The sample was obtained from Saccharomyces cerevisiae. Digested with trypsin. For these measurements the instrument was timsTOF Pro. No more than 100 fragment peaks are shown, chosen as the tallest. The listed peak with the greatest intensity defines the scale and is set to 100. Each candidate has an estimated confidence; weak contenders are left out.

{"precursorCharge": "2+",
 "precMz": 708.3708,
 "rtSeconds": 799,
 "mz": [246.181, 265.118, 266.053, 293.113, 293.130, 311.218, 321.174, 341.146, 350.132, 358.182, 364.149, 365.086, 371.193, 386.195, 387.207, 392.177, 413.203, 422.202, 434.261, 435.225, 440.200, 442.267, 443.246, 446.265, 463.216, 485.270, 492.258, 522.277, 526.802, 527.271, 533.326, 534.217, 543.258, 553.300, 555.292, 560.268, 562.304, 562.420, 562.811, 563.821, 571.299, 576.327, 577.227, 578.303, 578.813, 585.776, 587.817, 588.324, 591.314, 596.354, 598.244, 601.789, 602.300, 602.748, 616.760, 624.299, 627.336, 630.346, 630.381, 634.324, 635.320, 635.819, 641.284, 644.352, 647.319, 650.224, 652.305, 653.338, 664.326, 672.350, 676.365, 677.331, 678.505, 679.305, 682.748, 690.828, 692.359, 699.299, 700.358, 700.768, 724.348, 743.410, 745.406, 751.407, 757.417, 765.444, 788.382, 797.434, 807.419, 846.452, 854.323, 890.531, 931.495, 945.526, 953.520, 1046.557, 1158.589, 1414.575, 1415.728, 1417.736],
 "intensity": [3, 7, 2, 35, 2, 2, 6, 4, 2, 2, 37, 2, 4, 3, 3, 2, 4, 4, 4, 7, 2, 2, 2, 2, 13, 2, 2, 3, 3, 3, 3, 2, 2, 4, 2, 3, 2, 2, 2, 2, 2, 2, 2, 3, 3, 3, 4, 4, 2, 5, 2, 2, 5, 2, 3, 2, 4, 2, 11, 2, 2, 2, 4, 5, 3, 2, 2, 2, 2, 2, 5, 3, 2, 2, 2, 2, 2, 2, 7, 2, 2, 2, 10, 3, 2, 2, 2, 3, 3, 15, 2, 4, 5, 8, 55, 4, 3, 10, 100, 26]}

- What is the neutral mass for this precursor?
  First m/z − 1.00728, then × 2: 1414.727 Da.

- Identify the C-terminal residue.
  K = lysine.

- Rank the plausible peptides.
  YEAVPM[+15.9949]LHNVVK (prob. 99%)

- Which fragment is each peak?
    246.18 y2
  596.35 y5
  953.52 y8
  526.80 y9++
  293.11 b2
  364.15 b3
  463.22 b4
  560.27 b5
  585.78 b10++
  635.32 b11++
  442.27 y4-NH3
  265.12 a2
  435.23 a4
  1415.73 prec
  635.82 b11++ isotope

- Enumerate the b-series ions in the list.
  b2, b3, b4, b5, b10 and b11.